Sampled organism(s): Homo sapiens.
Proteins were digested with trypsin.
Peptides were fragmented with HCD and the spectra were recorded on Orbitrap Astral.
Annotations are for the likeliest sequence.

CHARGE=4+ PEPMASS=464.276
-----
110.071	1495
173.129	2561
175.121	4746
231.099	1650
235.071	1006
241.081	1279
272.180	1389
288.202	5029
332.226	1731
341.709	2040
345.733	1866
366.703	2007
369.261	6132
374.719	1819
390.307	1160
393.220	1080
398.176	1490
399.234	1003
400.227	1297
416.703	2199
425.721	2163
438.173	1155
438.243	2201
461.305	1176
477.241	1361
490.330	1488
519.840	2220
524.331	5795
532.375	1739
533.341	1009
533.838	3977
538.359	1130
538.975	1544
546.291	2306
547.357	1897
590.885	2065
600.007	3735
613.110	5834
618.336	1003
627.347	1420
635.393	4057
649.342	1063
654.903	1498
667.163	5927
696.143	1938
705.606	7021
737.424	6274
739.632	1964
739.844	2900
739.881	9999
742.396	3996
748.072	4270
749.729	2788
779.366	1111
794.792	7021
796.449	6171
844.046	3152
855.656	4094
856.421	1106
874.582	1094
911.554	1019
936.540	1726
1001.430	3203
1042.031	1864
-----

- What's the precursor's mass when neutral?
  The expression (m/z − 1.00728) × 4 evaluates to 1853.075 Da.

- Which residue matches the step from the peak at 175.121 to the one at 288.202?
  Between the peaks lies a gap of 113.081, matching leucine or isoleucine (L/I), for which the residue mass is 113.084.

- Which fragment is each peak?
  b1(2+) = 369.261 | y2 = 288.202 | y1 = 175.121 | b4(2+) = 533.838 | y4 = 546.291 | b6(2+) = 654.903 | b3(2+) = 490.330 | y3-H2O = 399.234

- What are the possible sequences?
  [+304.2071]-K[+304.2071]IESLEEEIR - 99%

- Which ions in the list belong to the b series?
  b1, b3, b4 and b6.

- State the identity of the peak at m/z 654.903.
  m/z 654.903 = b6(2+); the first 6 residues (KIESLE), charge 2+.

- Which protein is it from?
  Glial fibrillary acidic protein (GFAP, P14136), residues 189 to 198.